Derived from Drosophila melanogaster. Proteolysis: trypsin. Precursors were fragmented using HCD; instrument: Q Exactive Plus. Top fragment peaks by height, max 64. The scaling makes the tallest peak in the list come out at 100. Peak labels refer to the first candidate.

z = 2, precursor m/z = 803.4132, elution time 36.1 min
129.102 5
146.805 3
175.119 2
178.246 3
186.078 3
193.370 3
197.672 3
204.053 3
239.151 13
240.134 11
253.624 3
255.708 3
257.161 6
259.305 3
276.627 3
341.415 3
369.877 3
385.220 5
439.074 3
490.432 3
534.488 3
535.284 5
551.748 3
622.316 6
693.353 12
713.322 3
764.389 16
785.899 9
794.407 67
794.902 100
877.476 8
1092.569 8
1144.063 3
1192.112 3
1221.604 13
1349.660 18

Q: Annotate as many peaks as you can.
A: 175.119 y1 +R; 535.284 y5; 622.316 y6 +S; 693.353 y7 +A; 764.389 y8 +A; 877.476 y9 +L; 1092.569 y11 +SQ; 1221.604 y12 +E; 1349.660 y13 +Q; 257.161 b2 +QK; 385.220 b3 +Q; 239.151 b2-H2O; 240.134 b2-NH3; 794.407 p-H2O^2; 794.902 p-NH3^2

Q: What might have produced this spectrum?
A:
- QKQESQLAASTSATR 0.99

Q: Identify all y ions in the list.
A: y1, y5, y6, y7, y8, y9, y11, y12 and y13.

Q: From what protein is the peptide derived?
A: Golgi microtubule-associated protein, isoform D (Gmap, A0A4D6K5M0), residues 91 to 105.

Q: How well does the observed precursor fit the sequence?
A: Expected m/z 803.4132; deviation 0.0 ppm.